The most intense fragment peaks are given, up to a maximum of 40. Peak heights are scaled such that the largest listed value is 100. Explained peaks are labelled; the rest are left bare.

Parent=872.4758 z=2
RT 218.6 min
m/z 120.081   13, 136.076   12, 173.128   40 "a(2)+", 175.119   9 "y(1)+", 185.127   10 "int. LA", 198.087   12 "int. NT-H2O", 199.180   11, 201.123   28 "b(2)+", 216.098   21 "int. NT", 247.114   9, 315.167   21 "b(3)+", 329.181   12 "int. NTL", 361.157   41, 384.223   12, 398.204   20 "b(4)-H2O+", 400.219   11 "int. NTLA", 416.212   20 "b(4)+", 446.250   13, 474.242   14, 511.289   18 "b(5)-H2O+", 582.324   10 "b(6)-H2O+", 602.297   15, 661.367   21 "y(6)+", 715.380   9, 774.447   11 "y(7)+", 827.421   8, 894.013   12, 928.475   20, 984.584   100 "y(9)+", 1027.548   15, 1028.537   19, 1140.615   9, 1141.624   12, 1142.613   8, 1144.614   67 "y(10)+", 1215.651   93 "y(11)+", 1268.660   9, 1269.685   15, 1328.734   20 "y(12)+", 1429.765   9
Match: TVNTLAC[Carbamidomethyl]PLLSNLATR - 99%
Calculated monoisotopic mass: 1742.9349 Da | Error: +1.2 ppm | Explained intensity: 66% | Cleavages seen: 9 of 15 | From protein: Semaphorin-4B (SEMA4B, Q9NPR2) | Order taken from the database: T1-V2, P8-L9, S11-T15

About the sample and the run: The biological material was derived from Homo sapiens. Experimental condition: material: formalin-fixed paraffin-embedded tumor tissue; clinical group: diffuse large B-cell lymphoma; mixed: patient tumor and super-SILAC cell line standard; extract: tryptic peptides, strong anion exchange fractionation. Fragmentation type: HCD.